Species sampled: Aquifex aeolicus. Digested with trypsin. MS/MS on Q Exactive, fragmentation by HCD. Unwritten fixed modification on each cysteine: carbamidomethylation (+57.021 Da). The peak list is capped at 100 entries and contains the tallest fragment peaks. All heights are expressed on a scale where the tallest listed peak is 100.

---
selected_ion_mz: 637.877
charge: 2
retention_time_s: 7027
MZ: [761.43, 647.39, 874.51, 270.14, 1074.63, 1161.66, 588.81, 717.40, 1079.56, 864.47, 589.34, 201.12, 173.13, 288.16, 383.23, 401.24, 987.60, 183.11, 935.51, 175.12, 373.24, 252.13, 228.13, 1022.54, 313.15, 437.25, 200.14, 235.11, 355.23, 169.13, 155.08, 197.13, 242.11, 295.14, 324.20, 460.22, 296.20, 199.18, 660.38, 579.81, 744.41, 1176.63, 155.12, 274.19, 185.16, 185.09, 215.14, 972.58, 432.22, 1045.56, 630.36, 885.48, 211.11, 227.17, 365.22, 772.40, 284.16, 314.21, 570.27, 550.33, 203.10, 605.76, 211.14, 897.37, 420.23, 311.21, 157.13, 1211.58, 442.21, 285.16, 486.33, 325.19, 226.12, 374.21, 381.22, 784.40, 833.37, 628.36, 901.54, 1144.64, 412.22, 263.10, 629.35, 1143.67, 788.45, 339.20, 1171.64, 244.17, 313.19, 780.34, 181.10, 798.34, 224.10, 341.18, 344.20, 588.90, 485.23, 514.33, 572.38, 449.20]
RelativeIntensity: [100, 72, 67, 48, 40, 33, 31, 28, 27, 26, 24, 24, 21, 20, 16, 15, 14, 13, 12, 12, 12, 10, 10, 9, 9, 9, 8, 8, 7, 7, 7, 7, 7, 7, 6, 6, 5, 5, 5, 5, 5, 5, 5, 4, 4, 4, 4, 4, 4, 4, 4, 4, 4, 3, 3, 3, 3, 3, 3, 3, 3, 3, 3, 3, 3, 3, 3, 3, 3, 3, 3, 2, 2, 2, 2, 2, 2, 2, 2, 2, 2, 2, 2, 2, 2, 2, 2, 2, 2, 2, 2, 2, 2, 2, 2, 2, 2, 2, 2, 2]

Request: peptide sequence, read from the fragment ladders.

The 2+ precursor at m/z 637.877 corresponds to a neutral mass of 1273.739 Da.

Series: y; read from: C-terminus; start: water plus a proton (19.018):
y1 175.12: +156.10 = R
y2 274.19: +99.07 = V
y3 437.25: +163.06 = Y
y4 550.33: +113.08 = L/I
y5 647.39: +97.06 = P
y6 761.43: +114.04 = N
y7 874.51: +113.08 = L/I
y8 987.60: +113.09 = L/I
y9 1074.63: +87.03 = S
y10 1161.66: +87.03 = S
What remains between the final y ion and the whole peptide (MH+)? 113.09 = L/I

From the N-terminus, the b series, with one proton (1.007) as its origin:
b2 201.12: +200.11 = tentatively L/I + S, or T + V, order unknown
b3 288.16: +87.04 = S
b4 401.24: +113.08 = L/I
b5 514.33: +113.09 = L/I
b6 628.36: +114.03 = N

ISSLINPIYVR matches; calculated mass 1273.739 Da. The ladders do not distinguish L from I.

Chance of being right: 99%
Assignments:
* 175.12 = y1
* 274.19 = y2
* 437.25 = y3
* 550.33 = y4
* 647.39 = y5
* 324.20 = y5++
* 761.43 = y6
* 381.22 = y6++
* 874.51 = y7
* 987.60 = y8
* 1074.63 = y9
* 1161.66 = y10
* 201.12 = b2
* 288.16 = b3
* 401.24 = b4
* 514.33 = b5
* 628.36 = b6
* 420.23 = y3-NH3
* 630.36 = y5-NH3
* 744.41 = y6-NH3
* 1144.64 = y10-NH3
* 183.11 = b2-H2O
* 270.14 = b3-H2O
* 383.23 = b4-H2O
* 173.13 = a2
* 373.24 = a4
* 486.33 = a5
* 199.18 = internal-LI-CO
* 200.14 = internal-IN-CO
* 211.14 = internal-PI
* 227.17 = internal-LI
* 228.13 = internal-IN
* 296.20 = internal-SLI-H2O
* 314.21 = internal-SLI
* 325.19 = internal-INP
* 374.21 = internal-PIY